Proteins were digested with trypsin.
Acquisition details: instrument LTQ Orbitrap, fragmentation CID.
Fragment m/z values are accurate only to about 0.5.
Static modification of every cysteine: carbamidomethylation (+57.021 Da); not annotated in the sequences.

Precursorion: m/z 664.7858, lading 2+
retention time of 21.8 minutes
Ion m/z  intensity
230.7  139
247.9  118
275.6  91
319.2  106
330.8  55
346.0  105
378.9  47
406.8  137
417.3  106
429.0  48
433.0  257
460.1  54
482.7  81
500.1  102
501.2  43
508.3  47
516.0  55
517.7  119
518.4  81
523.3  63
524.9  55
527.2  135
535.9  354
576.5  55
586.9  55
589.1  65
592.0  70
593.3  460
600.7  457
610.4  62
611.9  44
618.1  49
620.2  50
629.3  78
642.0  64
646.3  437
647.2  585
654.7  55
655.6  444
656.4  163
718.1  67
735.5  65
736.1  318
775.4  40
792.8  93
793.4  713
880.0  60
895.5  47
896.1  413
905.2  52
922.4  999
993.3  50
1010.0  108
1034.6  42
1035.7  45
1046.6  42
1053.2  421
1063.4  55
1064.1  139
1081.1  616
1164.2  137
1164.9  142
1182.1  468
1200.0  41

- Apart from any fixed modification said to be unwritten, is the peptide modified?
  Modifications to report: none.

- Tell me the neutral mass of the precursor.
  That works out to 1327.557 Da: (m/z − 1.00728) × 2.

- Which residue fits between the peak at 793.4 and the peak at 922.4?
  Peak-to-peak difference 129.0; matches glutamate (E), residue mass 129.0.

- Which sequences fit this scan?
  GAFMEEACNATK
Posterior probability: 99%

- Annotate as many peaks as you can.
  922.4 y8, 793.4 y7, 1081.1 b10, 1182.1 b11, 593.3 y5, 600.7 y10^2+, 655.6 p-H2O^2+, 1053.2 y9, 896.1 b8, 535.9 b5, 736.1 b7, 433.0 y4, 1064.1 b10-NH3, 406.8 b4, 1164.2 b11-H2O, 527.2 y9^2+, 247.9 y2 or a3, 1010.0 b9, 319.2 y3, 275.6 b3, 718.1 b7-H2O, 905.2 y8-NH3, 993.3 b9-NH3, 378.9 a4

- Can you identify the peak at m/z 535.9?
  The ion at m/z 535.9 is b5, corresponding to the first 5 residues (GAFME), charge 1+.

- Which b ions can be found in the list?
  b3, b4, b5, b7, b8, b9, b10 and b11.

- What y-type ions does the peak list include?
  y3, y4, y5, y7, y8, y9 and y10.

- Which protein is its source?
  Malonyl CoA-acyl carrier protein transacylase (Amuc_1507, B2UL55), residues 118 to 129.